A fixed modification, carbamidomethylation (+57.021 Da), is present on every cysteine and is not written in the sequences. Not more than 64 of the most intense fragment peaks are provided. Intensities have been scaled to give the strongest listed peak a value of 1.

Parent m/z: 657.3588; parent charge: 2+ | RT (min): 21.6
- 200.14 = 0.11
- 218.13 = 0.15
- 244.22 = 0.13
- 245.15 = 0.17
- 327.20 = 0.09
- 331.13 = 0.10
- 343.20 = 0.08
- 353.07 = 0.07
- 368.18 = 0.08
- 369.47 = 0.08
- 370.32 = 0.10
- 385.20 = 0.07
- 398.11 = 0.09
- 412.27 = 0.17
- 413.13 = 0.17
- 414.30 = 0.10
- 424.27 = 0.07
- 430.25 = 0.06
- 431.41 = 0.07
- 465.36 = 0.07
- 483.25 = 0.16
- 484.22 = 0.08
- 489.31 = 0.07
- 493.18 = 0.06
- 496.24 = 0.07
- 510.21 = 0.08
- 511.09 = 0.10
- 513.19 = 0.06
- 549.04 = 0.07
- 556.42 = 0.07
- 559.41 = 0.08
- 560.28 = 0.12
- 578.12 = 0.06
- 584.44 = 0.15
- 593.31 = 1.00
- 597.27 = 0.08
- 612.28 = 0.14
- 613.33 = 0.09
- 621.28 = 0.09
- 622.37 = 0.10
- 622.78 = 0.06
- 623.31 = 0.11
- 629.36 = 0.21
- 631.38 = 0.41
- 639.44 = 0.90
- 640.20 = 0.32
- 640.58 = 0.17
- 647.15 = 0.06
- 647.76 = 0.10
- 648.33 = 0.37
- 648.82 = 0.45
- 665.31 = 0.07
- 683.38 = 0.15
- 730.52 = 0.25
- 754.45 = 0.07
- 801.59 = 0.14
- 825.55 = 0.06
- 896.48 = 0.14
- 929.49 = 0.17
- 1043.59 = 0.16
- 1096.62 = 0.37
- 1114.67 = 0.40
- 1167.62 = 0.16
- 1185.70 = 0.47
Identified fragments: 200.14: b2, 218.13: y2, 368.18: b4-NH3, 385.20: b4, 465.36: y10²⁺, 489.31: y5, 496.24: b5-NH3, 556.42: a6, 560.28: y6, 584.44: b6, 593.31: y13²⁺, 631.38: y7, 648.82: p-H2O²⁺, 665.31: b7-H2O, 683.38: b7, 730.52: y8, 754.45: b8, 801.59: y9, 825.55: b9, 896.48: b10, 929.49: y10, 1043.59: y11, 1096.62: b12, 1114.67: y12, 1167.62: b13, 1185.70: y13
First choice: KAANQAVAAAAEAK 99%
Chemical formula: C55H96N18O19
Theoretical neutral mass: 1312.7099 Da
Precursor mass error: -5.2 ppm
Share of listed intensity explained: 52%
Source protein: Eukaryotic translation initiation factor 3 subunit C (AB1Y20_020245, A0AB34JWN6)
Position in protein: 523-536
Taxon: Prymnesium parvum
Measured neutral mass: 1312.703 Da
Residues whose order the peaks leave open: A11-E12

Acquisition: This sample is of Prymnesium parvum origin. The sample: strain: 12B1; material: lyophilized cell pellet; extract: tryptic peptides (urea/SDS lysate). Proteolytic enzyme: trypsin. Tandem mass spectra were obtained on Orbitrap Fusion by means of CID fragmentation. The fragment scans are low resolution (about ±0.5 m/z).